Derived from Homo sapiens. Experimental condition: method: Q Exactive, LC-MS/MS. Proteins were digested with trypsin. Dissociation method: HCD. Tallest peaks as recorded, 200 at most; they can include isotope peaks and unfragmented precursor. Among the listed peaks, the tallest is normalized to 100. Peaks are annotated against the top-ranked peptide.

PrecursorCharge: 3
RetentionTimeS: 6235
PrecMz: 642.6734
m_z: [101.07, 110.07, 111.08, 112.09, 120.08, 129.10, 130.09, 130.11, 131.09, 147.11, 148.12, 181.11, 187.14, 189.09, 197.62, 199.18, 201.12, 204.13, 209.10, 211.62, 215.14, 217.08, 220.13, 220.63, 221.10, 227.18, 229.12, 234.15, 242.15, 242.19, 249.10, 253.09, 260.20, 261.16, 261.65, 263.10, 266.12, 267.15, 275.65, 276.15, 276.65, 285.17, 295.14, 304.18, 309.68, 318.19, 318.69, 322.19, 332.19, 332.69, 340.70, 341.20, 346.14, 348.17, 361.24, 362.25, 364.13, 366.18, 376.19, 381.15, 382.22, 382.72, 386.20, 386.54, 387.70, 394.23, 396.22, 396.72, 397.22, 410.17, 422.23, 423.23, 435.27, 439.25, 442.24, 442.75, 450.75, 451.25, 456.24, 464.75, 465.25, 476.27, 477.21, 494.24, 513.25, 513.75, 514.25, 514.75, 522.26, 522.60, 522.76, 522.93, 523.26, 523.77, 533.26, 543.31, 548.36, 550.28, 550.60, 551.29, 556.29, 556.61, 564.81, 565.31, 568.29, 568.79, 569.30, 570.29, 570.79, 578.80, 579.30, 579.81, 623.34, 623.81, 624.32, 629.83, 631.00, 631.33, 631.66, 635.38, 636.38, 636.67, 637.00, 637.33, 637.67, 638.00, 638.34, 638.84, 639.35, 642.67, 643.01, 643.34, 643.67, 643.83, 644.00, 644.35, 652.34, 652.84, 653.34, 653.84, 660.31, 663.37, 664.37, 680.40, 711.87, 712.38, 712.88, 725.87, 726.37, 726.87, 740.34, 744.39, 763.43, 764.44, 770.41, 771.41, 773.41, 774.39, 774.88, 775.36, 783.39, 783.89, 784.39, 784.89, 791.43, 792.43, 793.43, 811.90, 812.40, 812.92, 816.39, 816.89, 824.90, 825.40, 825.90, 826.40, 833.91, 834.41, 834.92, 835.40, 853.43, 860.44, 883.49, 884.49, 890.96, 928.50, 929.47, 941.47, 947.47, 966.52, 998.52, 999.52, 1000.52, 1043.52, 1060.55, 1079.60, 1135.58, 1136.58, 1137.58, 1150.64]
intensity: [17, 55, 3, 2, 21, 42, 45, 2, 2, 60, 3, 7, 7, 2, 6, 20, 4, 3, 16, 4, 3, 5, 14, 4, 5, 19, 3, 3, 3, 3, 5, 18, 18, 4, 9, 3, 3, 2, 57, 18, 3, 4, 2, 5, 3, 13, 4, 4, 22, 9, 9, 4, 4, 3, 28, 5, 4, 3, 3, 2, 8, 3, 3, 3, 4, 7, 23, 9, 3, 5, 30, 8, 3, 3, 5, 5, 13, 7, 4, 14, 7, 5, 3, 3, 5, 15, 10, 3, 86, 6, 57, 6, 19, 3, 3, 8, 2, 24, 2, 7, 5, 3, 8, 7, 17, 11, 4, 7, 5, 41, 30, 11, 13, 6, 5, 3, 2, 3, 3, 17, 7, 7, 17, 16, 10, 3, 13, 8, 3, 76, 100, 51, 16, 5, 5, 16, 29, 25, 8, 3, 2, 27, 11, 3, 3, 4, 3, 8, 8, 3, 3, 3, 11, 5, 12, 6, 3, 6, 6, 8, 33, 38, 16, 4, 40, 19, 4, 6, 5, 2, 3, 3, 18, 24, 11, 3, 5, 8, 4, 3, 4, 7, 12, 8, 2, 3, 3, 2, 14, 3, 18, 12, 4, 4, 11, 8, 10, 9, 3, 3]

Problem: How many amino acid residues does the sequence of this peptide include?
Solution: Its length is 16 residues.

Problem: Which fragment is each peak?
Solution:
147.11 → y1 +K
260.20 → y2 +L
361.24 → y3 +T
476.27 → y4 +D
623.34 → y5 +F
770.41 → y6 +F
883.49 → y7 +L
998.52 → y8 +D
1135.58 → y9 +H
568.29 → y9²⁺
285.17 → b3 +RAG
422.23 → b4 +H
211.62 → b4²⁺
550.28 → b5 +Q
275.65 → b5²⁺
663.37 → b6 +L
332.19 → b6²⁺
791.43 → b7 +Q
396.22 → b7²⁺
928.50 → b8 +H
464.75 → b8²⁺
1043.52 → b9 +D
522.26 → b9²⁺
578.80 → b10²⁺ +L
652.34 → b11²⁺ +F
725.87 → b12²⁺ +F
783.39 → b13²⁺ +D
833.91 → b14²⁺ +T
129.10 → y1-H2O
130.09 → y1-NH3
242.19 → y2-H2O
623.81 → y10-NH3²⁺
744.39 → y12-NH3²⁺
812.92 → y13-NH3²⁺
533.26 → b5-NH3
773.41 → b7-H2O
387.70 → b7-NH3²⁺
456.24 → b8-NH3²⁺
513.25 → b9-H2O²⁺
513.75 → b9-NH3²⁺
570.29 → b10-NH3²⁺
774.88 → b13-NH3²⁺
824.90 → b14-H2O²⁺
394.23 → a4
635.38 → a6
763.43 → a7
636.67 → parent-H2O³⁺
637.00 → parent-NH3³⁺
642.67 → parent³⁺
187.14 → TL-CO internal
189.09 → DT-CO internal
201.12 → DL-CO internal
215.14 → TL internal
217.08 → DT internal
229.12 → DL internal
242.15 → QL internal
253.09 → HD internal
261.16 → LF internal
263.10 → FD internal
266.12 → HQ internal
267.15 → FF-CO internal
295.14 → FF internal
366.18 → HDL internal
376.19 → DLF internal
381.15 → QHD internal
410.17 → FFD internal
494.24 → LQHD internal
101.07 → Imm-Q
110.07 → Imm-H
112.09 → Imm-R-NH3
120.08 → Imm-F
111.08 → Imm-H iso1
130.11 → y1-H2O iso1
131.09 → y1-NH3 iso1
148.12 → y1 iso1
276.15 → b5²⁺ iso1
276.65 → b5²⁺ iso2
332.69 → b6²⁺ iso1
362.25 → y3 iso1
396.72 → b7²⁺ iso1
397.22 → b7²⁺ iso2
423.23 → b4 iso1
465.25 → b8²⁺ iso1
514.25 → b9-NH3²⁺ iso1
514.75 → b9-NH3²⁺ iso2
522.76 → b9²⁺ iso1
523.26 → b9²⁺ iso2
523.77 → b9²⁺ iso3
551.29 → b5 iso1
568.79 → y9²⁺ iso1
569.30 → y9²⁺ iso2
570.79 → b10-NH3²⁺ iso1
579.30 → b10²⁺ iso1
579.81 → b10²⁺ iso2
636.38 → a6 iso1
637.33 → parent-NH3³⁺ iso1
637.67 → parent-NH3³⁺ iso2
638.00 → parent-NH3³⁺ iso3
643.01 → parent³⁺ iso1
643.34 → parent³⁺ iso2
643.67 → parent³⁺ iso3
652.84 → b11²⁺ iso1
653.34 → b11²⁺ iso2
653.84 → b11²⁺ iso3
664.37 → b6 iso1
726.37 → b12²⁺ iso1
726.87 → b12²⁺ iso2
764.44 → a7 iso1
771.41 → y6 iso1
783.89 → b13²⁺ iso1
784.39 → b13²⁺ iso2
784.89 → b13²⁺ iso3
792.43 → b7 iso1
793.43 → b7 iso2
825.40 → b14-H2O²⁺ iso1
825.90 → b14-H2O²⁺ iso2
826.40 → b14-H2O²⁺ iso3
834.41 → b14²⁺ iso1
834.92 → b14²⁺ iso2
884.49 → y7 iso1
999.52 → y8 iso1
1000.52 → y8 iso2
1136.58 → y9 iso1
1137.58 → y9 iso2

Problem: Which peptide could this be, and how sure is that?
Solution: RAGHQLQHDLFFDTLK, 0.99

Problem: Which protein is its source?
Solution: Glycine dehydrogenase (decarboxylating), mitochondrial (GLDC, P23378), residues 424 to 439.

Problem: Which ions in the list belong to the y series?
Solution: y1, y2, y3, y4, y5, y6, y7, y8 and y9.

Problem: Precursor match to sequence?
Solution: The mass error is +3.9 ppm, as the calculated m/z is 642.6709.

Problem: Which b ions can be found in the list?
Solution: b3, b4, b5, b6, b7, b8, b9, b10, b11, b12, b13 and b14.